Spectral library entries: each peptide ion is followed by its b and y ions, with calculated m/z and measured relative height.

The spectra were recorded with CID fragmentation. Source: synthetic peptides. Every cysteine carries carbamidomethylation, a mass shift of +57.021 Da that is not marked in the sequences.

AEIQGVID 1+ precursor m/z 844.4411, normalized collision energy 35
mz:314.171 int:5.0 b3
mz:442.230 int:8.0 b4
mz:499.251 int:5.0 b5
mz:531.277 int:11.0 y5
mz:598.320 int:99.0 b6
mz:644.361 int:10.0 y6
mz:711.404 int:100.0 b7
mz:773.404 int:5.0 y7

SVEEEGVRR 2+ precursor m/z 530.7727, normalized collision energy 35
mz:175.119 int:42.0 y1
mz:187.108 int:21.0 b2
mz:244.159 int:37.0 y4^2
mz:308.680 int:70.0 y5^2
mz:316.150 int:14.0 b3
mz:331.220 int:12.0 y2
mz:373.201 int:100.0 y6^2
mz:430.288 int:9.0 y3
mz:437.723 int:48.0 y7^2
mz:445.193 int:18.0 b4
mz:487.310 int:75.0 y4
mz:574.235 int:12.0 b5
mz:616.353 int:16.0 y5
mz:631.257 int:4.0 b6
mz:730.325 int:4.0 b7
mz:745.395 int:8.0 y6
mz:874.438 int:11.0 y7
mz:886.427 int:75.0 b8

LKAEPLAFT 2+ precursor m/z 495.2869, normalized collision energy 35
mz:242.186 int:11.0 b2
mz:267.134 int:35.0 y2
mz:313.223 int:3.0 b3
mz:338.171 int:4.0 y3
mz:362.224 int:3.0 b7^2
mz:435.758 int:74.0 b8^2
mz:438.745 int:14.0 y8^2
mz:442.266 int:81.0 b4
mz:451.255 int:11.0 y4
mz:539.319 int:4.0 b5
mz:548.308 int:100.0 y5
mz:652.403 int:22.0 b6
mz:677.350 int:7.0 y6
mz:723.440 int:90.0 b7
mz:748.388 int:15.0 y7
mz:870.508 int:79.0 b8
mz:876.483 int:3.0 y8

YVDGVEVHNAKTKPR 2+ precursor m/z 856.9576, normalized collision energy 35
mz:272.172 int:8.0 y2
mz:378.166 int:2.0 b3
mz:400.267 int:6.0 y3
mz:435.187 int:4.0 b4
mz:476.278 int:5.0 y8^2
mz:501.314 int:13.0 y4
mz:525.812 int:7.0 y9^2
mz:534.256 int:2.0 b5
mz:590.333 int:8.0 y10^2
mz:629.409 int:12.0 y5
mz:639.867 int:3.0 y11^2
mz:663.298 int:7.0 b6
mz:668.378 int:100.0 y12^2
mz:700.446 int:16.0 y6
mz:725.892 int:33.0 y13^2
mz:762.367 int:4.0 b7
mz:775.426 int:5.0 y14^2
mz:814.489 int:34.0 y7
mz:899.426 int:11.0 b8
mz:951.548 int:62.0 y8
mz:1013.469 int:7.0 b9
mz:1050.617 int:32.0 y9
mz:1084.506 int:9.0 b10
mz:1179.659 int:32.0 y10
mz:1212.601 int:8.0 b11
mz:1278.728 int:3.0 y11
mz:1313.648 int:1.0 b12
mz:1335.749 int:2.0 y12
mz:1441.743 int:10.0 b13
mz:1450.776 int:5.0 y13

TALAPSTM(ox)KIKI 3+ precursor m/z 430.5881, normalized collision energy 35
mz:173.092 int:10.0 b2
mz:286.176 int:3.0 b3
mz:357.213 int:2.0 b4
mz:373.281 int:3.0 y3
mz:418.749 int:2.0 y7^2
mz:467.276 int:21.0 y8^2
mz:502.794 int:22.0 y9^2
mz:559.336 int:100.0 y10^2
mz:594.855 int:4.0 y11^2

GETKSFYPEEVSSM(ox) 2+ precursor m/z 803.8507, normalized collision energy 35
mz:253.085 int:4.0 y2
mz:340.117 int:15.0 y3
mz:416.214 int:2.0 b4
mz:439.186 int:8.0 y4
mz:455.719 int:6.0 b8^2
mz:503.246 int:3.0 b5
mz:568.228 int:5.0 y5
mz:584.761 int:2.0 b10^2
mz:634.296 int:1.0 b11^2
mz:650.314 int:25.0 b6
mz:660.295 int:1.0 y11^2
mz:677.812 int:1.0 b12^2
mz:697.271 int:3.0 y6
mz:710.819 int:13.0 y12^2
mz:721.328 int:2.0 b13^2
mz:794.324 int:100.0 y7
mz:813.378 int:89.0 b7
mz:910.430 int:4.0 b8
mz:957.387 int:43.0 y8
mz:1039.473 int:9.0 b9
mz:1104.455 int:3.0 y9
mz:1168.516 int:19.0 b10
mz:1191.487 int:7.0 y10
mz:1267.584 int:54.0 b11
mz:1319.582 int:2.0 y11
mz:1354.616 int:14.0 b12
mz:1441.648 int:9.0 b13

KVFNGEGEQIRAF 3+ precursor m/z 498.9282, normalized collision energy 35
mz:166.086 int:13.0 y1
mz:228.171 int:6.0 b2
mz:237.123 int:12.0 y2
mz:253.658 int:5.0 y4^2
mz:317.687 int:34.0 y5^2
mz:338.177 int:6.0 b6^2
mz:366.687 int:4.0 b7^2
mz:375.239 int:17.0 b3
mz:382.208 int:6.0 y6^2
mz:393.224 int:76.0 y3
mz:410.719 int:20.0 y7^2
mz:431.209 int:69.0 b8^2
mz:475.241 int:4.0 y8^2
mz:489.282 int:15.0 b4
mz:503.751 int:2.0 y9^2
mz:506.309 int:100.0 y4
mz:546.303 int:5.0 b5
mz:551.780 int:28.0 b10^2
mz:560.773 int:10.0 y10^2
mz:629.831 int:37.0 b11^2
mz:634.367 int:93.0 y5
mz:665.349 int:65.0 b12^2
mz:675.346 int:44.0 b6
mz:683.841 int:6.0 y12^2
mz:732.367 int:12.0 b7
mz:763.410 int:5.0 y6
mz:820.431 int:10.0 y7
mz:861.410 int:25.0 b8
mz:989.469 int:9.0 b9

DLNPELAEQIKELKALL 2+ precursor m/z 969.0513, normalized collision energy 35
mz:343.161 int:4.0 b3
mz:440.214 int:1.0 b4
mz:444.318 int:10.0 y4
mz:557.402 int:8.0 y5
mz:569.257 int:6.0 b5
mz:628.385 int:1.0 y11^2
mz:682.341 int:12.0 b6
mz:684.927 int:10.0 y12^2
mz:686.445 int:6.0 y6
mz:690.854 int:6.0 b12^2
mz:747.396 int:6.0 b13^2
mz:749.448 int:2.0 y13^2
mz:753.378 int:11.0 b7
mz:797.974 int:76.0 y14^2
mz:811.443 int:9.0 b14^2
mz:814.540 int:19.0 y7
mz:846.962 int:100.0 b15^2
mz:854.996 int:13.0 y15^2
mz:882.420 int:11.0 b8
mz:903.504 int:94.0 b16^2
mz:911.538 int:27.0 y16^2
mz:927.624 int:12.0 y8
mz:1010.479 int:10.0 b9
mz:1055.682 int:8.0 y9
mz:1123.563 int:24.0 b10
mz:1184.725 int:12.0 y10
mz:1251.658 int:2.0 b11
mz:1255.762 int:18.0 y11
mz:1368.846 int:7.0 y12
mz:1380.701 int:13.0 b12
mz:1493.785 int:32.0 b13
mz:1497.889 int:1.0 y13
mz:1594.941 int:6.0 y14
mz:1621.880 int:2.0 b14

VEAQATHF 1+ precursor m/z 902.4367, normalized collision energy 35
mz:300.155 int:1.0 b3
mz:303.145 int:29.0 y2
mz:404.193 int:27.0 y3
mz:475.230 int:17.0 y4
mz:499.251 int:3.0 b5
mz:600.299 int:12.0 b6
mz:603.289 int:11.0 y5
mz:674.326 int:92.0 y6
mz:737.358 int:100.0 b7
mz:803.368 int:3.0 y7

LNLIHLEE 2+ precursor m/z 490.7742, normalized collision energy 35
mz:148.060 int:15.0 y1
mz:228.134 int:64.0 b2
mz:277.103 int:4.0 y2
mz:296.184 int:3.0 b5^2
mz:341.218 int:32.0 b3
mz:352.726 int:5.0 b6^2
mz:377.211 int:5.0 y6^2
mz:390.187 int:9.0 y3
mz:417.248 int:29.0 b7^2
mz:434.232 int:7.0 y7^2
mz:454.302 int:15.0 b4
mz:527.246 int:41.0 y4
mz:591.361 int:10.0 b5
mz:640.330 int:61.0 y5
mz:704.445 int:14.0 b6
mz:753.414 int:100.0 y6
mz:833.488 int:65.0 b7
mz:867.457 int:18.0 y7

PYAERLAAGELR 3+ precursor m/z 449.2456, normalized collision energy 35
mz:175.119 int:3.0 y1
mz:261.123 int:8.0 b2
mz:288.203 int:23.0 y2
mz:309.156 int:3.0 b5^2
mz:332.160 int:2.0 b3
mz:365.216 int:2.0 y7^2
mz:401.216 int:6.0 b7^2
mz:417.246 int:4.0 y3
mz:436.735 int:5.0 b8^2
mz:443.267 int:3.0 y8^2
mz:465.246 int:2.0 b9^2
mz:474.267 int:5.0 y4
mz:507.788 int:8.0 y9^2
mz:529.767 int:10.0 b10^2
mz:543.307 int:100.0 y10^2
mz:545.304 int:18.0 y5
mz:586.309 int:1.0 b11^2
mz:616.341 int:5.0 y6
mz:617.304 int:3.0 b5
mz:624.838 int:56.0 y11^2
mz:729.425 int:2.0 y7
mz:730.388 int:1.0 b6
mz:801.425 int:2.0 b7

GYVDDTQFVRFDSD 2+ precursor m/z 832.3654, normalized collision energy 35
mz:336.104 int:1.9 y3
mz:435.187 int:5.6 b4
mz:483.172 int:9.3 y4
mz:550.214 int:11.1 b5
mz:557.762 int:1.9 y9^2
mz:591.283 int:11.1 b10^2
mz:615.275 int:3.7 y10^2
mz:639.273 int:100.0 y5
mz:651.262 int:9.3 b6
mz:664.817 int:13.0 b11^2
mz:672.789 int:5.6 y11^2
mz:722.323 int:46.3 y12^2
mz:738.342 int:27.8 y6
mz:765.847 int:61.1 b13^2
mz:779.321 int:14.8 b7
mz:803.855 int:11.1 y13^2
mz:885.410 int:35.2 y7
mz:926.389 int:11.1 b8
mz:1013.469 int:13.0 y8
mz:1025.457 int:42.6 b9
mz:1114.516 int:16.7 y9
mz:1181.559 int:35.2 b10
mz:1229.543 int:14.8 y10
mz:1328.627 int:11.1 b11
mz:1344.570 int:11.1 y11
mz:1443.654 int:3.7 b12

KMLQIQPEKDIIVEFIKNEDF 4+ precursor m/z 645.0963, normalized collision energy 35
mz:456.727 int:3.0 y7^2
mz:512.965 int:2.0 b13^3
mz:555.980 int:1.0 b14^3
mz:570.782 int:1.0 y9^2
mz:605.002 int:2.0 b15^3
mz:606.326 int:1.0 b10^2
mz:652.294 int:5.0 y5
mz:719.410 int:10.0 b12^2
mz:742.428 int:2.0 b6
mz:765.378 int:4.0 y6
mz:766.424 int:4.0 b19^3
mz:768.945 int:9.0 b13^2
mz:805.427 int:100.0 y13^2
mz:833.466 int:18.0 b14^2
mz:907.000 int:9.0 b15^2
mz:912.446 int:3.0 y7
mz:918.475 int:2.0 y15^2
mz:963.542 int:3.0 b16^2

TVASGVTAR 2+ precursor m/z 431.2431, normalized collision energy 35
mz:175.119 int:6.0 y1
mz:201.123 int:20.0 b2
mz:246.156 int:7.0 y2
mz:252.150 int:6.0 y5^2
mz:272.160 int:7.0 b3
mz:295.666 int:4.0 y6^2
mz:331.185 int:16.0 y7^2
mz:347.204 int:3.0 y3
mz:359.193 int:28.0 b4
mz:380.719 int:2.0 y8^2
mz:416.214 int:7.0 b5
mz:446.272 int:2.0 y4
mz:503.294 int:100.0 y5
mz:515.282 int:2.0 b6
mz:590.326 int:14.0 y6
mz:616.330 int:5.0 b7
mz:661.363 int:54.0 y7